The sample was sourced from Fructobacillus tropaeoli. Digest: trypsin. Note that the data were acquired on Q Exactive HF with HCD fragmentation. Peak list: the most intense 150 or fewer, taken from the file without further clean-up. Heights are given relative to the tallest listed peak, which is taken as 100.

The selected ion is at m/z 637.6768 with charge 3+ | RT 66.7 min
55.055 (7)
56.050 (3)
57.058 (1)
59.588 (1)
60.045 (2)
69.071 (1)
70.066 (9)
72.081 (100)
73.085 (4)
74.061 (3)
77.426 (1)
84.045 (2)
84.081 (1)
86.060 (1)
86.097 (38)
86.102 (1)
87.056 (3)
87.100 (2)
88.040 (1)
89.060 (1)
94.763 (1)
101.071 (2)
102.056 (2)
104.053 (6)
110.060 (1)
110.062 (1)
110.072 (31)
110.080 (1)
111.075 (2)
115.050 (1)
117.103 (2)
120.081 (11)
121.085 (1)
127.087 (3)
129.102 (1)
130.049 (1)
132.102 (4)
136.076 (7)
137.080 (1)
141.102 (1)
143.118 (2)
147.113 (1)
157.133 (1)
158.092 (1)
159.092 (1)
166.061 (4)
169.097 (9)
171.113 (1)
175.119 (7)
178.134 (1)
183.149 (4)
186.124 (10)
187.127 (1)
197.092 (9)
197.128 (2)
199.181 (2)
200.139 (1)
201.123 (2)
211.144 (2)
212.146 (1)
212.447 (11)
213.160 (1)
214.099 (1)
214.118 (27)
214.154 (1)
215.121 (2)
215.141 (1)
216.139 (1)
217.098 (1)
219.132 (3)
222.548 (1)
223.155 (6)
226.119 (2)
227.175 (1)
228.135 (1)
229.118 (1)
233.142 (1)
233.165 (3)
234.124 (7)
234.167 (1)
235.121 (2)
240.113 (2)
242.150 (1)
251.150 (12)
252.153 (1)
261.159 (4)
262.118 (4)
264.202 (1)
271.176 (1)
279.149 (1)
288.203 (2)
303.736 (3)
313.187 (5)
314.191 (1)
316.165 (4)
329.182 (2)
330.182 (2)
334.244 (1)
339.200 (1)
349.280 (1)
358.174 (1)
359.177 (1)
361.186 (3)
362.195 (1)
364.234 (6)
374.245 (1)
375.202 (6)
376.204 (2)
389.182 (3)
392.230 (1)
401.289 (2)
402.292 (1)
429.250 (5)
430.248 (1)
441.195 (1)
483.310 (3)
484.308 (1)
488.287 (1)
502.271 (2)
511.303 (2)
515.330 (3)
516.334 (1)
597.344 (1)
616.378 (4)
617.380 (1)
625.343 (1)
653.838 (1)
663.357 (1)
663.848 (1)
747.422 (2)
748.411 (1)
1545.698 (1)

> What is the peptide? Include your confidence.
VNFILHPIDDMTNILR
Probability correct: 0.99
Runners-up: n/a

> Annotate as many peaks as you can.
m/z 70.066: imm. P
m/z 72.081: imm. V
m/z 73.085: imm. V isotope
m/z 74.061: imm. T
m/z 86.097: imm. L/I
m/z 87.056: imm. N
m/z 87.100: imm. L/I isotope
m/z 88.040: imm. D
m/z 104.053: imm. M
m/z 110.072: imm. H
m/z 111.075: imm. H isotope
m/z 120.081: imm. F
m/z 121.085: imm. F isotope
m/z 158.092: y1-NH3
m/z 175.119: y1
m/z 183.149: internal PI-CO
m/z 186.124: a2
m/z 187.127: a2 isotope
m/z 197.092: b2-NH3
m/z 199.181: internal IL-CO
m/z 200.139: internal NI-CO
m/z 201.123: internal ID-CO
m/z 211.144: internal PI
m/z 212.146: internal PI isotope
m/z 214.118: b2
m/z 215.121: b2 isotope
m/z 223.155: internal LH-CO
m/z 227.175: internal IL
m/z 228.135: internal NI
m/z 229.118: internal ID
m/z 233.165: internal FI-CO
m/z 234.124: internal NF-CO
m/z 234.167: internal FI-CO isotope
m/z 235.121: internal HP
m/z 251.150: internal LH
m/z 252.153: internal LH isotope
m/z 261.159: internal FI
m/z 262.118: internal NF
m/z 271.176: y2-NH3
m/z 288.203: y2
m/z 329.182: internal TNI
m/z 361.186: b3
m/z 364.234: internal ILH
m/z 374.245: internal FIL
m/z 375.202: internal NFI
m/z 376.204: internal NFI isotope
m/z 401.289: y3
m/z 402.292: y3 isotope
m/z 441.195: internal PIDD
m/z 488.287: internal NFIL
m/z 511.303: internal FILH
m/z 515.330: y4
m/z 516.334: y4 isotope
m/z 616.378: y5
m/z 617.380: y5 isotope
m/z 653.838: y11-H2O^2+
m/z 747.422: y6

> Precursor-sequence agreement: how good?
By calculation the m/z is 637.6767, which means an error of +0.1 ppm.

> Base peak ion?
The ion imm. V gives the peak at m/z 72.081; it corresponds to the immonium ion of valine.

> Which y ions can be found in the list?
y1, y2, y3, y4, y5 and y6.